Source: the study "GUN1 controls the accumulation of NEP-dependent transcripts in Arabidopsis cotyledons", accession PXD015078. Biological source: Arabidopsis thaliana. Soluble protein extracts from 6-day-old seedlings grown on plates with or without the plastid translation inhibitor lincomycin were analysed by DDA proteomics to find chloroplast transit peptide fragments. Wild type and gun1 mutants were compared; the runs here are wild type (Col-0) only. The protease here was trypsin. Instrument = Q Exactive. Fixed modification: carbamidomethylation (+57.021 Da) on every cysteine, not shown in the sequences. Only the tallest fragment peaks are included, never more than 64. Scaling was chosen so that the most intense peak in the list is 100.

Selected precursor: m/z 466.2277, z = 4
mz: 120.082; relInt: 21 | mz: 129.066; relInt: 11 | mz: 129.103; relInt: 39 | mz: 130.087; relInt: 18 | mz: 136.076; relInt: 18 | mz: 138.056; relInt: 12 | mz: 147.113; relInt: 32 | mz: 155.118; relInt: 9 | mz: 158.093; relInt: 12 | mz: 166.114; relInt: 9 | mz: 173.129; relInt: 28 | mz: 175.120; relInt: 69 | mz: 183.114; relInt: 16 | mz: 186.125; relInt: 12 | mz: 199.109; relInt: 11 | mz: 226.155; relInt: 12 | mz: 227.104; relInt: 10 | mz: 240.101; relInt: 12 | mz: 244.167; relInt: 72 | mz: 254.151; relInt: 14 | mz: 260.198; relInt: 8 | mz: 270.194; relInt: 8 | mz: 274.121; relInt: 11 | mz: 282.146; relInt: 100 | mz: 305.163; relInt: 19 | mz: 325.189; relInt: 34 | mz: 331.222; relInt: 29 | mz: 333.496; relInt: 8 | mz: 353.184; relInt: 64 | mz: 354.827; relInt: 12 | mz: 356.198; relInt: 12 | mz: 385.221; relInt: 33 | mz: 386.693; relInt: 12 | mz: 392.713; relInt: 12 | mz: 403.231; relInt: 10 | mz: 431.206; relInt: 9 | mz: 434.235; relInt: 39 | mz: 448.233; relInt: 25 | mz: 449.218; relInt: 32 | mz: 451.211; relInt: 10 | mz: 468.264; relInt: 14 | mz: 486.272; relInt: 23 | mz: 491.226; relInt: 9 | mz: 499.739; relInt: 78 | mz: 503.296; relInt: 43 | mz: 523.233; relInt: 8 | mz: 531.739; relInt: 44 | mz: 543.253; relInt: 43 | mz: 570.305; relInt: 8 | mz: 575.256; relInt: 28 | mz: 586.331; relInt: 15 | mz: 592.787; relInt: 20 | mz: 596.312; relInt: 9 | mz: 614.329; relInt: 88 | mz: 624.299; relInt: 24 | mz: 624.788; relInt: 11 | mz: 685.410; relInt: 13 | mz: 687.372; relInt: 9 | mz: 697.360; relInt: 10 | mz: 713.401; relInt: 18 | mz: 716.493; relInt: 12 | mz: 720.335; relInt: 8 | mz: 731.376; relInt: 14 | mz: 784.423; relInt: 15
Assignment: RIDTQVSPEEM[+15.9949]NDRR
Conf.: 0.99
PTMs: oxidation on M11; Elemental formula: C73H124N26O29S; Precursor mass error: +3.7 ppm; Cleavages seen: 8 of 14; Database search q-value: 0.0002; Stretches of unproven order: R1-I2, P8-D13
Marked peaks: 175.120 = y_1, 331.222 = y_2, 166.114 = y_2²⁺, 531.739 = y_8²⁺, 354.827 = y_8³⁺, 575.256 = y_9²⁺, 624.788 = y_10²⁺, 270.194 = b_2, 385.221 = b_3, 486.272 = b_4, 614.329 = b_5, 713.401 = b_6, 158.093 = y_1-NH3, 499.739 = y_8-CH4SO²⁺, 543.253 = y_9-CH4SO²⁺, 592.787 = y_10-CH4SO²⁺, 468.264 = b_4-H2O, 596.312 = b_5-H2O, 586.331 = a_5